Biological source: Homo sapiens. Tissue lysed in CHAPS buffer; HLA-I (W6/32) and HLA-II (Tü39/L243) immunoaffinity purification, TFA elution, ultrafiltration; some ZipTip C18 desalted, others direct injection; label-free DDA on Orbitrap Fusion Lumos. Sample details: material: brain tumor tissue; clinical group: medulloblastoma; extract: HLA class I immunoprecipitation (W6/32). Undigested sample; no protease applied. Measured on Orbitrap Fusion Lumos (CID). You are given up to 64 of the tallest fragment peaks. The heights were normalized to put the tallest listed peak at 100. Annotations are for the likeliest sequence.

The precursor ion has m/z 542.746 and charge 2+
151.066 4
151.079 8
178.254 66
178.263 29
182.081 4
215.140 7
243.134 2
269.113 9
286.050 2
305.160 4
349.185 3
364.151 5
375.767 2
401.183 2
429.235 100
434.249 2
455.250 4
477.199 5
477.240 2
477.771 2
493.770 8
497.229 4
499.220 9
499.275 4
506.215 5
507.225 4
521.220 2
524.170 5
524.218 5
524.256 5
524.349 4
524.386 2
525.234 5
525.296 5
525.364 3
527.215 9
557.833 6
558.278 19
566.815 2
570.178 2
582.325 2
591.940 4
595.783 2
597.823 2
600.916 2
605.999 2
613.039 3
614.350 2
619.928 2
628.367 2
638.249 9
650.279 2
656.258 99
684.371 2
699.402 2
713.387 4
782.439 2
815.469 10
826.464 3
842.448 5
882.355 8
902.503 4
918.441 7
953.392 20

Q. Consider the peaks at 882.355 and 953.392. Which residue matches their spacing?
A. The spacing comes out at 71.037. That corresponds to alanine (A), residue mass 71.037.

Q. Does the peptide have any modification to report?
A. No modification to report.

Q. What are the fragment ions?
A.
429.235 y4
558.278 y5 +E
364.151 b3 +SEF
527.215 b4 +Y
656.258 b5 +E
882.355 b7 +PE
953.392 b8 +A
638.249 b5-H2O
499.220 a4

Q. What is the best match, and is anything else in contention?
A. SEFYEPEAL
Confidence: 0.99

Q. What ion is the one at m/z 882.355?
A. m/z 882.355 is labelled b7, which refers to the first 7 residues (SEFYEPE), charge 1+.

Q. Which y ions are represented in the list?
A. y4 and y5.

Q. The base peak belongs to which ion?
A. m/z 429.235 is due to y4, that is, the last 4 residues (PEAL), charge 1+.

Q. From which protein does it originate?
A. RUN and FYVE domain-containing protein 1 (RUFY1, Q96T51), residues 235 to 243.